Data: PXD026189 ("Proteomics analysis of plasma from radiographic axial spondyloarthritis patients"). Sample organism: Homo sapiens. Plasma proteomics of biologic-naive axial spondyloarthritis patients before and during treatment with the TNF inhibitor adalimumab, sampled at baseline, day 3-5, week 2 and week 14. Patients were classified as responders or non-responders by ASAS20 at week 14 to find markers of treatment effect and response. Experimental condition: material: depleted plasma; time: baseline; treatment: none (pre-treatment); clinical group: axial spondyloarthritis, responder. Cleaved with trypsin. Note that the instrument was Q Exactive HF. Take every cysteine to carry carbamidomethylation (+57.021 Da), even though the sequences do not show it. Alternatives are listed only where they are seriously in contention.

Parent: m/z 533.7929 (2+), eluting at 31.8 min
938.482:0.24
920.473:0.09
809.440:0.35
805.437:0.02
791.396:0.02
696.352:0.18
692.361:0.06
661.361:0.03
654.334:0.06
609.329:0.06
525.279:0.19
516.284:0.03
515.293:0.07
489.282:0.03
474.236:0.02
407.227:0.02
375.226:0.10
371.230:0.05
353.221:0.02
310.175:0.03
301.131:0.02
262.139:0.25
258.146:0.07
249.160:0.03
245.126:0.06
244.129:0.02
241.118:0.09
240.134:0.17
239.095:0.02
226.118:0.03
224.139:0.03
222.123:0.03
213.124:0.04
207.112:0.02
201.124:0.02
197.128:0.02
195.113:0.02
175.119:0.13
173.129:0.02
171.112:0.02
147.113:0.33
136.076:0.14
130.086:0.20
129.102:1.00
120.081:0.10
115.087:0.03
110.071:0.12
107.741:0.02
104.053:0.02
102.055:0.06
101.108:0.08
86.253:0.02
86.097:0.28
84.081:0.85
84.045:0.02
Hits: {"KELSSFIDK": "99%"}
Modifications: none; Theoretical neutral mass: 1065.5706 Da; Explained intensity: 82%; Cleavages seen: 7 of 8; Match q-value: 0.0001
Ion assignments:
84.045 imm. E-H2O
84.081 imm. K-NH3
86.097 imm. L/I
101.108 a1
102.055 imm. E
120.081 imm. F
129.102 y1-H2O
130.086 y1-NH3
147.113 y1
173.129 LS-CO internal
201.124 LS internal
240.134 b2-H2O
241.118 b2-NH3
244.129 y2-H2O
258.146 b2
262.139 y2
353.221 b3-H2O
371.230 b3
375.226 y3
525.279 p-NH3²⁺
609.329 y5
692.361 b6
696.352 y6
805.437 b7
809.440 y7
920.473 b8
938.482 y8